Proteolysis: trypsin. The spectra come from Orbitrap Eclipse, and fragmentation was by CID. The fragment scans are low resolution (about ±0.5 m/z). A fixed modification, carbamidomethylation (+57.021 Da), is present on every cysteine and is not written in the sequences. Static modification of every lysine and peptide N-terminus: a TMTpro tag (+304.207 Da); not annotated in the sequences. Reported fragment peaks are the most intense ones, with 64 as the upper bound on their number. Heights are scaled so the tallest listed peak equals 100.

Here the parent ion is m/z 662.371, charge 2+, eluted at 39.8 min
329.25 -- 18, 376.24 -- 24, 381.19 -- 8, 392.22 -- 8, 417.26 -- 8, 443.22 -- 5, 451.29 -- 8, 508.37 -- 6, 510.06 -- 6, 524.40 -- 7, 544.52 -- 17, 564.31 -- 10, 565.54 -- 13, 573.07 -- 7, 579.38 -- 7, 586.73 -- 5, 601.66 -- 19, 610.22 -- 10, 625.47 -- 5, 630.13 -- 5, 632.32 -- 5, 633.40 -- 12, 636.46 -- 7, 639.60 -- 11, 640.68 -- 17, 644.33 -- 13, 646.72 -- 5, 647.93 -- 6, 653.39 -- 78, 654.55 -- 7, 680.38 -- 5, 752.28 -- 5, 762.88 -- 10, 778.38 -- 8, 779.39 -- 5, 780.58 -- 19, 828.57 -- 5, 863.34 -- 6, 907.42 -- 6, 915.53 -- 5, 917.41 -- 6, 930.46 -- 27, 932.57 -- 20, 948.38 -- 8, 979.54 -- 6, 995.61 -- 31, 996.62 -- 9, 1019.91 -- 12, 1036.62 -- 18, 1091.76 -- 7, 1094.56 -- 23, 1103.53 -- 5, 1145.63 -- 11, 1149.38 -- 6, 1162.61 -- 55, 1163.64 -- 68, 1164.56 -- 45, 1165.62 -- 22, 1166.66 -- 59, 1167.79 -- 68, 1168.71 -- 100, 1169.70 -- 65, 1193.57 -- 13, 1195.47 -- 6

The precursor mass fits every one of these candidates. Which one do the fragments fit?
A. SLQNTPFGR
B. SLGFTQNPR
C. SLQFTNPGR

The peptide is SLQFTNPGR (C).

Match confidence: confident, 98%
Peaks accounted for: y3 = 329.25, b1 = 392.22, y4 = 443.22, b3 = 633.40, prec-18(2+) = 653.39, b4 = 780.58, y8-17 = 915.53, y8 = 932.57, b6 = 995.61, b6 13C = 996.62